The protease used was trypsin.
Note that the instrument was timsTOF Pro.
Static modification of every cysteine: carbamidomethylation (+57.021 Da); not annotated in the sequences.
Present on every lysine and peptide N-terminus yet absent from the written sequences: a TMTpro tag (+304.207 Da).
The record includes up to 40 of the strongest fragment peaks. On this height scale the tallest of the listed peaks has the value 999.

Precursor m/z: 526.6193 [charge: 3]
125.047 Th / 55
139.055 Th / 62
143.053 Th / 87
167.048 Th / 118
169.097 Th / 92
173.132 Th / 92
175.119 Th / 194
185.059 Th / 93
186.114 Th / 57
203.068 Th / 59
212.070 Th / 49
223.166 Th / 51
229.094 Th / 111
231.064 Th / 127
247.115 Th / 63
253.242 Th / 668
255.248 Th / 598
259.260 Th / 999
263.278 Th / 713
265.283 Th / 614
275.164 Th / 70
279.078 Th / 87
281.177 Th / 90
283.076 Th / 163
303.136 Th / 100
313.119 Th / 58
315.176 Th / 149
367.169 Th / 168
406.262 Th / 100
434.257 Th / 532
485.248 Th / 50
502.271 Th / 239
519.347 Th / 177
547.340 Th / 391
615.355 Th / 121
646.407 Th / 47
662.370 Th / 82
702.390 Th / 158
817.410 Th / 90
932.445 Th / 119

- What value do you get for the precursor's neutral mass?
  1576.836 Da, where the mass equals 3 times (m/z − 1.00728).

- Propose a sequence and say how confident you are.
  ELVDDSINNVR
Certainty: almost certain, 99%

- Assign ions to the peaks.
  [(175.119, "y1"), (406.262, "a1"), (434.257, "b1"), (485.248, "y4-NH3"), (502.271, "y4"), (519.347, "a2"), (547.340, "b2"), (615.355, "y5"), (646.407, "b3"), (702.390, "y6"), (817.410, "y7"), (932.445, "y8")]